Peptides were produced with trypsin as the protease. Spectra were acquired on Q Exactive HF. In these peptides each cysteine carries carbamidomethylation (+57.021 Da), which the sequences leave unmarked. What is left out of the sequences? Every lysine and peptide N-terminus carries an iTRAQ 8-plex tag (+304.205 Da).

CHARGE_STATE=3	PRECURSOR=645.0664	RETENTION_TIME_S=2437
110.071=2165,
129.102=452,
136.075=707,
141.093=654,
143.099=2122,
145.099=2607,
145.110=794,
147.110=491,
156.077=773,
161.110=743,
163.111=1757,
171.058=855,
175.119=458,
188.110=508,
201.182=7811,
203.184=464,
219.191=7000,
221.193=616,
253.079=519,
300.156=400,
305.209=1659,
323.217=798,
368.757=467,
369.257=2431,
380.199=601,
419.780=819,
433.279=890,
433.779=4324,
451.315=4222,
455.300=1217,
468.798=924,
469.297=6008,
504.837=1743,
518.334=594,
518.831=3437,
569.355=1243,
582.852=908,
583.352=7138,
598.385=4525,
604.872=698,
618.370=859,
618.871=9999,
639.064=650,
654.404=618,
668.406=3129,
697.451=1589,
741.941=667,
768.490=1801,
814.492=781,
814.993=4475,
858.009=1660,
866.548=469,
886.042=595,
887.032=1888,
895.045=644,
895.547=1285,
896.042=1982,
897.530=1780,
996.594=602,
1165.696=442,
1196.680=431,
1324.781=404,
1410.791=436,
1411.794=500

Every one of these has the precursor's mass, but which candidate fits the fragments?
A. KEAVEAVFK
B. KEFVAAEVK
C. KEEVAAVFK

A, namely KEAVEAVFK. Matched b and y fragment ions: 17 for A, 6 for B and 13 for C.

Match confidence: 99%
Peak labels: 300.156 -> EAV internal | 305.209 -> whole tag | 369.257 -> b1^2 | 433.779 -> b2^2 | 451.315 -> y1 | 469.297 -> b3^2 | 518.831 -> b4^2 | 583.352 -> b5^2 | 598.385 -> y2 | 618.871 -> b6^2 | 639.064 -> precursor-H2O^3 | 668.406 -> b7^2 | 697.451 -> y3 | 741.941 -> b8^2 | 768.490 -> y4 | 866.548 -> b2 | 897.530 -> y5 | 996.594 -> y6 | 1165.696 -> b5 | 1196.680 -> y8